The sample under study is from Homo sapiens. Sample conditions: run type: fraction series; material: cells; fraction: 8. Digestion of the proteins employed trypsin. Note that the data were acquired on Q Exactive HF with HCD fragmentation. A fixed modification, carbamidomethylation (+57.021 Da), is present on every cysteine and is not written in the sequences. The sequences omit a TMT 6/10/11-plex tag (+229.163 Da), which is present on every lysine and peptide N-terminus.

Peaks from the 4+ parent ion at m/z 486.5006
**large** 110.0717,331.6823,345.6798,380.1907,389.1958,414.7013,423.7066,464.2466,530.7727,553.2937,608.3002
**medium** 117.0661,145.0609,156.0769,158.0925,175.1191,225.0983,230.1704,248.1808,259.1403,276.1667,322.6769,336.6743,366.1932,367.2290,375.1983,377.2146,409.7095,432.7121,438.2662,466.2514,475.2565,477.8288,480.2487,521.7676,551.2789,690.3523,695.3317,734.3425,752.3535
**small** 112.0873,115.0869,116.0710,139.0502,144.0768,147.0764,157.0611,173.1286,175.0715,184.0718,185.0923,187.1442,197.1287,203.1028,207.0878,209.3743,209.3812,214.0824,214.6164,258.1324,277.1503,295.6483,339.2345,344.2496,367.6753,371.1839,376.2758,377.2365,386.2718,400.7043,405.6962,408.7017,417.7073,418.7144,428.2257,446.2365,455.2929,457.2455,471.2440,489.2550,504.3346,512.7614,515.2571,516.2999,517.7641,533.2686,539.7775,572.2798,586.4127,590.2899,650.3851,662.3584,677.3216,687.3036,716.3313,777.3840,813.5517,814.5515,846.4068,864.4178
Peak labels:
m/z 175.1191: y1 +R
m/z 276.1667: y2 +T
m/z 377.2146: y3 +T
m/z 464.2466: y4 +S
m/z 551.2789: y5 +S
m/z 608.3002: y6 +G
m/z 695.3317: y7 +S
m/z 752.3535: y8 +G
m/z 367.2290: b1 +H
m/z 438.2662: b2 +A
m/z 553.2937: b3 +D
m/z 277.1503: b3++
m/z 690.3523: b4 +H
m/z 345.6798: b4++
m/z 777.3840: b5 +S
m/z 389.1958: b5++
m/z 864.4178: b6 +S
m/z 432.7121: b6++
m/z 489.2550: b7++ +L
m/z 539.7775: b8++ +T
m/z 590.2899: b16+++
m/z 158.0925: y1-NH3
m/z 259.1403: y2-NH3
m/z 446.2365: y4-H2O
m/z 533.2686: y5-H2O
m/z 295.6483: y6-H2O++
m/z 677.3216: y7-H2O
m/z 734.3425: y8-H2O
m/z 367.6753: y8-H2O++
m/z 336.6743: b4-H2O++
m/z 380.1907: b5-H2O++
m/z 846.4068: b6-H2O
m/z 423.7066: b6-H2O++
m/z 480.2487: b7-H2O++
m/z 530.7727: b8-H2O++
m/z 339.2345: a1
m/z 662.3584: a4
m/z 117.0661: GS-CO internal
m/z 145.0609: GS internal
m/z 147.0764: SS-CO internal
m/z 157.0611: SS-H2O internal
m/z 175.0715: SS internal
m/z 185.0923: TT-H2O internal
m/z 203.1028: TT internal
m/z 207.0878: HS-H2O internal
m/z 225.0983: HS internal
m/z 110.0717: H immonium
m/z 112.0873: R-NH3 immonium
m/z 230.1704: intact tag
Putative IDs:
#1 HADHSSLTLGSGSSTTR (prob. 0.99)
Formula: C76[13C]4H132N25[15N]O30
Monoisotopic mass: 1941.9707 Da
Precursor mass error: +1.3 ppm
Bond coverage: 16 of 16
Protein's organism: Homo sapiens